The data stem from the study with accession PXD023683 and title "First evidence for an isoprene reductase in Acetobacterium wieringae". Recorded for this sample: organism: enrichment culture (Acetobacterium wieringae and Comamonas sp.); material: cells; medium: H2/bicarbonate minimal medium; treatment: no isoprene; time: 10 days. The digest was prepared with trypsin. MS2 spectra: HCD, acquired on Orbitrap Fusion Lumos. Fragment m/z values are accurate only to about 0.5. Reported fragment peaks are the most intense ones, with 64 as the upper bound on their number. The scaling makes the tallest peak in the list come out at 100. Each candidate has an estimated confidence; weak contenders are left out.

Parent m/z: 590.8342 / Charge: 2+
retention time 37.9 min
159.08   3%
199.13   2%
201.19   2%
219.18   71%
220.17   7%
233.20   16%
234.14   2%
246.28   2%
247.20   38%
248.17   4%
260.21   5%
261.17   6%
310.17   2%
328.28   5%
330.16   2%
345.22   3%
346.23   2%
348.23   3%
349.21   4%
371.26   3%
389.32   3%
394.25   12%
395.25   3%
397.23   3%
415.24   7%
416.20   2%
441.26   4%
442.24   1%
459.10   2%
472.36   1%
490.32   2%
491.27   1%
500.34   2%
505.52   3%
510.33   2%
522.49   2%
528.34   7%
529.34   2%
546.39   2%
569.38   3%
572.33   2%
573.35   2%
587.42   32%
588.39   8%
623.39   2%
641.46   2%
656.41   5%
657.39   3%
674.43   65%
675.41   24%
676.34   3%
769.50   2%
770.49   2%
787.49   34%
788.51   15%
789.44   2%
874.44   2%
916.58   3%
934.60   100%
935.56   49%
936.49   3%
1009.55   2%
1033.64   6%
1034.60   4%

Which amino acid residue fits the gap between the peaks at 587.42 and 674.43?
A residue mass of 87.03, that of serine (S), matches the observed gap of 87.01.

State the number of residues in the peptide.
10 residues long.

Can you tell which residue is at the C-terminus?
The residue is lysine (K).

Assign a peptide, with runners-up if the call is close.
FVFISPTELK - 99%

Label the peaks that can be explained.
260.21: y2
389.32: y3
490.32: y4
587.42: y5
674.43: y6
787.49: y7
934.60: y8
1033.64: y9
247.20: b2
394.25: b3
1034.60: b9
371.26: y3-18
569.38: y5-18
656.41: y6-18
769.50: y7-18
916.58: y8-18
219.18: a2
395.25: b3 isotope
588.39: y5 isotope
675.41: y6 isotope
788.51: y7 isotope
935.56: y8 isotope

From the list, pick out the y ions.
y2, y3, y4, y5, y6, y7, y8 and y9.

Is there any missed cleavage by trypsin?
No missed sites.

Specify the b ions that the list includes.
b2, b3 and b9.

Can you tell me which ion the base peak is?
m/z 934.60 is labelled y8, which refers to the last 8 residues (FISPTELK), charge 1+.